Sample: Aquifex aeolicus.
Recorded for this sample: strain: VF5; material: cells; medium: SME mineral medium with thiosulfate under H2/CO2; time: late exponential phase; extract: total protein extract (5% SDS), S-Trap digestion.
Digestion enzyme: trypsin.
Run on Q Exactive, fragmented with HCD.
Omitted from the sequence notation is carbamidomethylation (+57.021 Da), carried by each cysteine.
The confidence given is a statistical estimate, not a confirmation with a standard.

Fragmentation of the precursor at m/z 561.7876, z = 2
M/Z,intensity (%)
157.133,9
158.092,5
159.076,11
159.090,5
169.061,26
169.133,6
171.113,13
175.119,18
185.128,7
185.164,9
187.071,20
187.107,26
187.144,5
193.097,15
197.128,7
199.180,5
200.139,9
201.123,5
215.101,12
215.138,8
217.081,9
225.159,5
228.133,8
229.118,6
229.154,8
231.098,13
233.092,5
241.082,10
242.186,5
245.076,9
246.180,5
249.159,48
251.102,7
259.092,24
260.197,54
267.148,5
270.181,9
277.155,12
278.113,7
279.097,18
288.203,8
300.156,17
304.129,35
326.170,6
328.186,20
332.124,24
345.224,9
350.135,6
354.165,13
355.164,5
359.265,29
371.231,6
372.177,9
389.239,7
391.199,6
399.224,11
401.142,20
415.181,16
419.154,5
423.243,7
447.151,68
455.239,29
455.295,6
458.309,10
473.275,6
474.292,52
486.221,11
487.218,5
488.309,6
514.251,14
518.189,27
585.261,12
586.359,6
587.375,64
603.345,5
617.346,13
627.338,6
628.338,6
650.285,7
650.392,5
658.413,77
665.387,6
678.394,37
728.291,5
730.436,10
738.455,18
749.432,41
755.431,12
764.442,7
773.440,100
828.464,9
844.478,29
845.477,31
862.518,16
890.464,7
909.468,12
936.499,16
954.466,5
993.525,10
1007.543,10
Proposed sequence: EGYDALDVLK [99%]
Monoisotopic mass: 1121.5605 Da
Error: +0.2 ppm
Share of listed intensity explained: 43%
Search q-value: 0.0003
Organism: Aquifex aeolicus
Peak assignments: {"260.197": "y2", "359.265": "y3", "474.292": "y4", "587.375": "y5", "658.413": "y6", "773.440": "y7", "936.499": "y8", "993.525": "y9", "187.071": "b2", "350.135": "b3", "242.186": "y2-H2O", "755.431": "y7-H2O", "169.061": "b2-H2O", "332.124": "b3-H2O", "447.151": "b4-H2O", "518.189": "b5-H2O", "159.076": "a2", "300.156": "int(DAL)", "328.186": "int(LDV)", "399.224": "int(ALDV)", "415.181": "int(DALD)"}